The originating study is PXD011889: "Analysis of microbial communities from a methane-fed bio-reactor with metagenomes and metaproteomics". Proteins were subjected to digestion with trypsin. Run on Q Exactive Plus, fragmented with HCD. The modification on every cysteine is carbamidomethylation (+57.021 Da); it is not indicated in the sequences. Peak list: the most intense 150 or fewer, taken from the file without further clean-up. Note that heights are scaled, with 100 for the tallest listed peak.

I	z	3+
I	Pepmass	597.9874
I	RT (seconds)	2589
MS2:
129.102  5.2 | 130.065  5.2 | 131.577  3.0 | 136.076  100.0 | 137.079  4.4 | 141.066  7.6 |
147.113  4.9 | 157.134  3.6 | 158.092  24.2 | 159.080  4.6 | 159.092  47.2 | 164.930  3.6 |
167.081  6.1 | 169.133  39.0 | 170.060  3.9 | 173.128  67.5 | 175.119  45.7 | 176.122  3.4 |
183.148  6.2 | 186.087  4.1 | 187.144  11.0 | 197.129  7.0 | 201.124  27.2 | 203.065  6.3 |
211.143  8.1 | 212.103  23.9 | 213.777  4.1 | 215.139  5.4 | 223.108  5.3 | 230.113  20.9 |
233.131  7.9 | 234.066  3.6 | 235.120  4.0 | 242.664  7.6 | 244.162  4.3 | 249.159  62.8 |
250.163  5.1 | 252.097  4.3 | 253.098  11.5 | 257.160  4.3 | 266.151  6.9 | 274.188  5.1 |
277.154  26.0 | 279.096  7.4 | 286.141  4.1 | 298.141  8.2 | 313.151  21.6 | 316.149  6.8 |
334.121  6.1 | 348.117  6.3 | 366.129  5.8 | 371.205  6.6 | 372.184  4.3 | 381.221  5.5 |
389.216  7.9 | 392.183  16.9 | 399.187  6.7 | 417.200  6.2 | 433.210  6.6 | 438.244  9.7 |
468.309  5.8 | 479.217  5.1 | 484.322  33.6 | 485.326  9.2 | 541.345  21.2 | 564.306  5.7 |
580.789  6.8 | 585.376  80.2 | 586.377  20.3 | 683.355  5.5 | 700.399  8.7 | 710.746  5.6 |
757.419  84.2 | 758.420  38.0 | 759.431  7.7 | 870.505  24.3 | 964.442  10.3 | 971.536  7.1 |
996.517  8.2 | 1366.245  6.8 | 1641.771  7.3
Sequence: IYDSITQTIGDTPLVR
Certainty: 99%
Alternative assignments: n/a
Formula: C79H130N20O27; Calculated monoisotopic mass: 1790.9414 Da; Precursor error: -0.6 ppm; Bond coverage: 10 of 15; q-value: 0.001; Measured neutral mass: 1790.940 Da
Peak identities: 136.08 = immonium Y; 137.08 = immonium Y isotope; 158.09 = y1-NH3; 173.13 = int(SI-CO); 175.12 = y1; 176.12 = y1 isotope; 183.15 = int(PL-CO); 187.14 = int(IT-CO); 197.13 = int(IT-H2O); 201.12 = int(SI); 203.07 = int(DS); 211.14 = int(PL); 212.10 = int(TQ-H2O); 215.14 = int(IT); 230.11 = int(TQ); 242.66 = y4^2+; 249.16 = a2; 250.16 = a2 isotope; 257.16 = y2-NH3; 274.19 = y2; 277.15 = b2; 279.10 = int(YD); 286.14 = int(IGD); 298.14 = int(DSI-H2O); 316.15 = int(DSI); 348.12 = int(YDS-H2O); 366.13 = int(YDS); 392.18 = b3; 417.20 = int(DSIT); 479.22 = b4; 484.32 = y4; 485.33 = y4 isotope; 585.38 = y5; 586.38 = y5 isotope; 700.40 = y6; 757.42 = y7; 758.42 = y7 isotope; 870.51 = y8